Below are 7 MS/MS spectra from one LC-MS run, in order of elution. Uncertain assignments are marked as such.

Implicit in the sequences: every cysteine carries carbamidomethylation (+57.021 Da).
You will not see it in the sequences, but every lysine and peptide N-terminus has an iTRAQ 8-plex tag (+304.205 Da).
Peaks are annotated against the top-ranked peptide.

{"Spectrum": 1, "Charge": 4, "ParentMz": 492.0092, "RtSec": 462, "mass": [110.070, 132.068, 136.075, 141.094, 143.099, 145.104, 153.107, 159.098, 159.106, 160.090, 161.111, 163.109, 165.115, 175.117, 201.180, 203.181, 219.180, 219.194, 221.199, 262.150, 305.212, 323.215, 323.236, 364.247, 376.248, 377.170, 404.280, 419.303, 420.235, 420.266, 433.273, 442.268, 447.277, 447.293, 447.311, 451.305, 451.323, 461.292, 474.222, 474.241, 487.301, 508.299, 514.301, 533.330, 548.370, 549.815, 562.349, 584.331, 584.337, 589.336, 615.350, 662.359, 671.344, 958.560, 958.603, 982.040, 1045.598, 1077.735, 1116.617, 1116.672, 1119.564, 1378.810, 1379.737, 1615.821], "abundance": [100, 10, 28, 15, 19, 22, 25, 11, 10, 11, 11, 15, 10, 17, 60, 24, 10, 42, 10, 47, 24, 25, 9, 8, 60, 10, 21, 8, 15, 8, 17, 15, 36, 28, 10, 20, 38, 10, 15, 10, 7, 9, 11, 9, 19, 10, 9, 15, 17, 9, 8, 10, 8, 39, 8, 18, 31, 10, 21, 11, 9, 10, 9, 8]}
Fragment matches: 175.117 = y1; 262.150 = y2; 377.170 = y3; 474.222 = y4; 958.560 = b6; 1045.598 = b7; 1116.617 = b8; 615.350 = b9++; 514.301 = b7-H2O++; 549.815 = b8-H2O++
Proposed peptide: RPITADSALM[Oxidation]NPN[Deamidated]SR with an M+1 precursor [0.80] or RPITADSALM[Oxidation]N[Deamidated]PN[Deamidated]SR [0.10]

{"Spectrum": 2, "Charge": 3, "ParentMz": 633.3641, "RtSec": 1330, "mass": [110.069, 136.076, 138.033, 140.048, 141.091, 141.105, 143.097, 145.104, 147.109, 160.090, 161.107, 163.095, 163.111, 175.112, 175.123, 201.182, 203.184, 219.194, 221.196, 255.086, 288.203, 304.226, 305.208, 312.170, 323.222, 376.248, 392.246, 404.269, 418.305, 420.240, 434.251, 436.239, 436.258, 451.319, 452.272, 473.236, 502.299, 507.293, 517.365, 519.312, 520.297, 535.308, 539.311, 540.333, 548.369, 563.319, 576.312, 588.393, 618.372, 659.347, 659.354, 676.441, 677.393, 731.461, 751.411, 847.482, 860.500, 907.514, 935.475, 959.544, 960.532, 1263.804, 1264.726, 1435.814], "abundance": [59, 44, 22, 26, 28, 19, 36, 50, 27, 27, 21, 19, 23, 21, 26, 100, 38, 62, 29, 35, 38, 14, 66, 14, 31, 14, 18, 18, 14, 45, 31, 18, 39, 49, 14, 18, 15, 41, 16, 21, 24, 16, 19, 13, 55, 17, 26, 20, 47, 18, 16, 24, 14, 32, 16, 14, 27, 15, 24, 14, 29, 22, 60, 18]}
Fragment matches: 451.319 = y1; 548.369 = y2; 676.441 = y4; 420.240 = b1; 519.312 = b2; 618.372 = b3; 731.461 = b4; 860.500 = b5; 392.246 = a1
Proposed peptide: N[Deamidated]VVIEQSFGAPK [0.99]
Mods: deamidation on N1 | Theoretical neutral mass: 1897.0770 Da | Matched intensity: 17% | Order not shown by the fragments: Q6-F8, G9-A10

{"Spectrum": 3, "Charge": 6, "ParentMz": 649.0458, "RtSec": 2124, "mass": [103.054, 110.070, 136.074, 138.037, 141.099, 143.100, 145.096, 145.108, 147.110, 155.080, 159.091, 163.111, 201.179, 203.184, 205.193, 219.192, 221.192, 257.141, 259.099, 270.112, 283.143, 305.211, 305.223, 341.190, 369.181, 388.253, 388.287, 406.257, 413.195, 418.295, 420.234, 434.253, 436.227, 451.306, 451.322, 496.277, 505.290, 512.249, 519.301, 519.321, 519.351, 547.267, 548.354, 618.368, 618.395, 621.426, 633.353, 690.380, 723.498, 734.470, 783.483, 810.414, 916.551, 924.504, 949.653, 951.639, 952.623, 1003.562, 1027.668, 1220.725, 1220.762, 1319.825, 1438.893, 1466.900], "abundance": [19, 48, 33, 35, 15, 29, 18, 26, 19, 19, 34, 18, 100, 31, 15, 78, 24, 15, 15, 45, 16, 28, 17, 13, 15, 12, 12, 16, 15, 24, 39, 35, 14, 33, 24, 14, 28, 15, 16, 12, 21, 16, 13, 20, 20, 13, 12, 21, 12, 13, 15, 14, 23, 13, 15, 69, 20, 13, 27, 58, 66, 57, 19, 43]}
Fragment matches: 451.322 = y1; 1027.668 = y4; 406.257 = b1; 519.351 = b2; 951.639 = b3; 1220.762 = b6; 1319.825 = b7; 1466.900 = b8; 783.483 = b9++; 1438.893 = a8; 270.112 = int(PGD); 283.143 = int(PQG); 369.181 = int(PGDV); 413.195 = int(HFQ); 110.070 = immonium H
Proposed peptide: TLKPGDVFVFPQGQLHFQVN[Deamidated]SGKK [0.35] or TLKPGDVFVFPQGQLHFQVNSGKK with an M+1 precursor [0.30] or TLKPGDVFVFPQGQ[Deamidated]LHFQVNSGKK [0.05] or TLKPGDVFVFPQ[Deamidated]GQLHFQVNSGKK [0.05]

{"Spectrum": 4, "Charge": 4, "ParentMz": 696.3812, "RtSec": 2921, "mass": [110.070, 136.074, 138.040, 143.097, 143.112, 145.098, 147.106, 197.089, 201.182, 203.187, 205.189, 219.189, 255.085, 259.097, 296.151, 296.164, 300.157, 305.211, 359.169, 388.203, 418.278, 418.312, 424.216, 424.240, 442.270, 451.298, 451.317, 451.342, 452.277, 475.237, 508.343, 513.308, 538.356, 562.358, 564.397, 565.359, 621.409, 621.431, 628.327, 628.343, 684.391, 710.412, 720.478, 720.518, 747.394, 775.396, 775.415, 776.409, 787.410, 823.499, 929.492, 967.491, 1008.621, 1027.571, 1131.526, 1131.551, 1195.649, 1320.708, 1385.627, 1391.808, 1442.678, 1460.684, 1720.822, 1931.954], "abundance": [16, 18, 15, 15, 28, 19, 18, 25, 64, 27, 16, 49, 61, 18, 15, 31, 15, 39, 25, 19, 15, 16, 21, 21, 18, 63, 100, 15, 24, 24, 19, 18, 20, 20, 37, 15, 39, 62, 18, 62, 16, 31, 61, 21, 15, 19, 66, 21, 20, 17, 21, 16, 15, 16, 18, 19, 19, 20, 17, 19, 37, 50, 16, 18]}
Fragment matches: 451.317 = y1; 564.397 = y2; 621.431 = y3; 720.478 = y4; 442.270 = b1; 513.308 = b2; 628.343 = b3; 775.396 = b4; 388.203 = b4++; 929.492 = b6; 1460.684 = b12; 1720.822 = b14; 1385.627 = b11-H2O; 1442.678 = b12-H2O; 1931.954 = b16-H2O; 110.070 = immonium H; 305.211 = whole tag
Proposed peptide: HADFPGSNN[Deamidated]GTGLFQTIVGLK [0.55] or HADFPGSN[Deamidated]NGTGLFQTIVGLK [0.40]

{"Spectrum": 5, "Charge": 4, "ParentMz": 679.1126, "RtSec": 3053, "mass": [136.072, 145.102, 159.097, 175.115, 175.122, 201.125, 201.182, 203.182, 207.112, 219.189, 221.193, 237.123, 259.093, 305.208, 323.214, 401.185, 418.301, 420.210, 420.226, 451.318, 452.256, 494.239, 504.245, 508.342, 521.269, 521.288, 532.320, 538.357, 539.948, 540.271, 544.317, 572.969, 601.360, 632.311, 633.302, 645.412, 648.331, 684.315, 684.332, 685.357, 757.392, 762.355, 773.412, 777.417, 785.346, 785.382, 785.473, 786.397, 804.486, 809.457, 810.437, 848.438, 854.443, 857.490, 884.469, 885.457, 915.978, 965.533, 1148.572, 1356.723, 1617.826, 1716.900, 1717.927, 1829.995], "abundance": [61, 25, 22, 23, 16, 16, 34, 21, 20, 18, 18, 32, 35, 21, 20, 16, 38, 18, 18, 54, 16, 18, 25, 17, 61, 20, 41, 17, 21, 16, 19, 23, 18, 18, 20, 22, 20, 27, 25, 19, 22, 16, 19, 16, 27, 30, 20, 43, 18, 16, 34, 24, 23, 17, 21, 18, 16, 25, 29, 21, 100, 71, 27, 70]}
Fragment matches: 420.226 = y4; 521.269 = y5; 684.332 = y6; 785.382 = y7; 1148.572 = b6; 1617.826 = b10; 539.948 = b10+++; 1716.900 = b11; 572.969 = b11+++; 1829.995 = b12; 504.245 = y5-NH3
Proposed peptide: WDRRDDQILN[Deamidated]VLVTYTASSR [0.40] or WDRRDDQILNVLVTYTASSR with an M+1 precursor [0.10]

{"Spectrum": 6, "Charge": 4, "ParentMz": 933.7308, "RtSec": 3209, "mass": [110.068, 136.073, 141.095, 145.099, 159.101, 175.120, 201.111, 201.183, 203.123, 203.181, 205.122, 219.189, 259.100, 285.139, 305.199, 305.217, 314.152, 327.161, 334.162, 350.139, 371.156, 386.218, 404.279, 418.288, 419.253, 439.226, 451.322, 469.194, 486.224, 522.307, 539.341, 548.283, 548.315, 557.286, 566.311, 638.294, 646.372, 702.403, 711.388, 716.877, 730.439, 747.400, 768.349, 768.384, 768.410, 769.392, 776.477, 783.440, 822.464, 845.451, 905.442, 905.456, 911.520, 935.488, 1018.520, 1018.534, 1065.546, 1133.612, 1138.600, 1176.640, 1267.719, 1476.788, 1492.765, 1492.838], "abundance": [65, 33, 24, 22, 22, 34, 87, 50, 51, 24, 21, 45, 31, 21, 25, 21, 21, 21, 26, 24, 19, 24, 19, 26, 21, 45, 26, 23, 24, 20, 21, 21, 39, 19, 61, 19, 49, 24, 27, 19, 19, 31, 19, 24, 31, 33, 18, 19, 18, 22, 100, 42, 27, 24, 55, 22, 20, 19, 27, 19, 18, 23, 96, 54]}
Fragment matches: 175.120 = y1; 386.218 = y4; 646.372 = y6; 783.440 = y7; 1138.600 = y10; 1492.765 = y13; 419.253 = b1; 768.384 = b4; 905.442 = b5; 1018.520 = b6; 566.311 = b7++; 716.877 = b10++; 136.073 = immonium Y; 769.392 = b4 isotope
Proposed peptide: NEYGHLLVSDFSDSVASIPQENLQHFIGGPR with an M+1 precursor [0.90]
Mods: only the fixed ones | Theoretical neutral mass: 3729.8694 Da | Matched intensity: 30% | Order not shown by the fragments: E2-G4, V8-D10, F11-I18, P19-E21, N22-Q24, F26-I27, G28-P30

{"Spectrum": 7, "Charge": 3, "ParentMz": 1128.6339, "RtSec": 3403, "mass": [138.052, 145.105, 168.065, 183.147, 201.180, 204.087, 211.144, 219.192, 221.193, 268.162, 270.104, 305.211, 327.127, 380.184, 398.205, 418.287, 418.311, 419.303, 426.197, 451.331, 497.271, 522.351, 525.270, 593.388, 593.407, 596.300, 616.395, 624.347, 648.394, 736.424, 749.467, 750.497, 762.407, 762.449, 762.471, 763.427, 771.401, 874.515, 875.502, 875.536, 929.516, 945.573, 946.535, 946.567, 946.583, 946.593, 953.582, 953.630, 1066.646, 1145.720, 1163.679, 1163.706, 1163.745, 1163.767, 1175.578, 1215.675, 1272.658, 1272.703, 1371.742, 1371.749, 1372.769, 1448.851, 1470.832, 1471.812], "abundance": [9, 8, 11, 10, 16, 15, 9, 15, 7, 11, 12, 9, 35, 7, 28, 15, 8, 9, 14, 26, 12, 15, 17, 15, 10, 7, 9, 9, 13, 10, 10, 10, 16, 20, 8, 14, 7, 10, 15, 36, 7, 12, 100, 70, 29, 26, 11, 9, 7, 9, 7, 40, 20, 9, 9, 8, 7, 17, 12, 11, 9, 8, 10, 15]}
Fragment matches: 522.351 = y2; 593.388 = y3; 953.582 = y7; 1066.646 = y8; 1163.706 = y9; 1448.851 = y12; 648.394 = b3; 875.502 = b5; 946.535 = b6; 1215.675 = b9; 1272.658 = b10; 1371.742 = b11; 1470.832 = b12; 929.516 = b6-NH3; 327.127 = int(PGDG); 426.197 = int(PGDGV); 305.211 = whole tag
Proposed peptide: ITENIAPGDGVVVFSMADVPLGFGVAAK with an M+1 precursor [0.90]
Mods: only the fixed ones | Theoretical neutral mass: 3381.8468 Da | Matched intensity: 33% | Order not shown by the fragments: I1-E3, N4-I5, P7-D9, V13-M16, A17-V19, G22-V25, A27-K28

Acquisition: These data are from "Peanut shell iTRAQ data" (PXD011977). The sample analysed here came from Arachis hypogaea. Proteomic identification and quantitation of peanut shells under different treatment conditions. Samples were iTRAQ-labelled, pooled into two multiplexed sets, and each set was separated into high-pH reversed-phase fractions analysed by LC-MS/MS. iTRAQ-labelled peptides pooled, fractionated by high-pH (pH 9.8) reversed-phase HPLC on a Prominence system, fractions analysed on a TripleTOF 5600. Experimental condition: run type: fraction series; material: shell; extract: high-pH reversed-phase peptide fraction; itraq channels: mixed treatment conditions. Digestion of the proteins employed trypsin. Data acquired on TripleTOF 5600.